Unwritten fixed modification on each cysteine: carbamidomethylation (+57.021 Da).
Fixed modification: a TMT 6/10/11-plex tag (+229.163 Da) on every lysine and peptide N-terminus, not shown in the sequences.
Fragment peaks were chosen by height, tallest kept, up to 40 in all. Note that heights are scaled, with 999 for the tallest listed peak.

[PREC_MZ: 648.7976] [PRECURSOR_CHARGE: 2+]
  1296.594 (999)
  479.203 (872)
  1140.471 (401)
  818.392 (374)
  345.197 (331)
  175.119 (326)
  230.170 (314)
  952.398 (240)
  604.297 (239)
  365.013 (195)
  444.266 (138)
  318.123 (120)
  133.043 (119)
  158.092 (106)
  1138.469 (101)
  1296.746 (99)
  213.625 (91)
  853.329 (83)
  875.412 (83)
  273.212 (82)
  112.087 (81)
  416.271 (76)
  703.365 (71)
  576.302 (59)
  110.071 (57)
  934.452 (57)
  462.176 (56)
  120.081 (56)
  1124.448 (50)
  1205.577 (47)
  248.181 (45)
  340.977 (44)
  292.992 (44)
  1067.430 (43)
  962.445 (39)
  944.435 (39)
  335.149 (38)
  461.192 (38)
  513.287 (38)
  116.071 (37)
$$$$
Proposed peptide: DVCVDGSCR
Certainty: 99%
Modifications: only the fixed ones
Theoretical neutral mass: 1295.5801 Da
Bonds covered: 8 of 8
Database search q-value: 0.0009
Organism: Homo sapiens
Neutral mass: 1295.581 Da
Labelled peaks:
mz,ion
112.087,imm(R-NH3)
133.043,imm(C(cam))
158.092,y1-NH3+
175.119,y1+
230.170,tag ion
318.123,y2-NH3+
335.149,y2+
345.197,b1+
416.271,a2+
444.266,b2+
461.192,y4-H2O+
462.176,y4-NH3+
479.203,y4+
576.302,a3+
604.297,b3+
703.365,b4+
818.392,b5+
853.329,y7+
875.412,b6+
934.452,a7+
944.435,b7-H2O+
952.398,y8+
962.445,b7+
1296.594,parent+

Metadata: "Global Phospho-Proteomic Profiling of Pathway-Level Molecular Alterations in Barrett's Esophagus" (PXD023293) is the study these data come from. Material from Homo sapiens was analysed. The sample: material: esophageal biopsy; multiplexed: Barrett's esophagus, paired adjacent normal and non-Barrett's control biopsies. Cleavage enzyme: trypsin. The instrument used was Q Exactive HF-X. Charge deconvolution was applied to those fragments whose charge was readable.